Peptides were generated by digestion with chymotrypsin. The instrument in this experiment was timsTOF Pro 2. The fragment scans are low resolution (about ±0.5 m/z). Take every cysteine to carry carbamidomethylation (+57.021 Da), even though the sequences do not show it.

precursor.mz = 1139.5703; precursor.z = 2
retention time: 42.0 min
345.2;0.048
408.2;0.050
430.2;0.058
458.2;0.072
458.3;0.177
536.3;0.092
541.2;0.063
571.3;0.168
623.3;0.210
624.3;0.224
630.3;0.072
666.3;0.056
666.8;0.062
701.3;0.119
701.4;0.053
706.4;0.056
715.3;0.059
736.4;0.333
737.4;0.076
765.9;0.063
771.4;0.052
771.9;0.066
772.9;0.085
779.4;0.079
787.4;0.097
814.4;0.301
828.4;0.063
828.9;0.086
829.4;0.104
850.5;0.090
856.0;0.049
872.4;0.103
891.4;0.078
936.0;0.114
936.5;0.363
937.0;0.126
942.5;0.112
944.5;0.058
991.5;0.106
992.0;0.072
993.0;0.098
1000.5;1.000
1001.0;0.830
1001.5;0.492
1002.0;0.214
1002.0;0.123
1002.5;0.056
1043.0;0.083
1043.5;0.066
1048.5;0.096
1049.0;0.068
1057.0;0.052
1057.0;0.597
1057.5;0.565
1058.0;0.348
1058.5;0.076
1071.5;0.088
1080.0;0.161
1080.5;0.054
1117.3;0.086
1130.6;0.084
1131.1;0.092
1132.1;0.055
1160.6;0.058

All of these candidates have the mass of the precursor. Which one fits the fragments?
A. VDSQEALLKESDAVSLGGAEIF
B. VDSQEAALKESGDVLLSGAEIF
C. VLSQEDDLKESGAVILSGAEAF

It is B, VDSQEAALKESGDVLLSGAEIF. Matched b and y fragment ions: 9 for A, 16 for B and 3 for C.

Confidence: 0.99
Peak labels:
  408.2 y3+
  430.2 b4+
  536.3 y5+
  541.2 b5-H2O+
  623.3 y6+
  630.3 b6+
  701.3 b7+
  736.4 y7+
  737.4 y7+ isotope
  814.4 b8+
  936.0 b19++
  942.5 b9+
  1000.5 b20++
  1043.5 a10+
  1057.0 b21++
  1071.5 b10+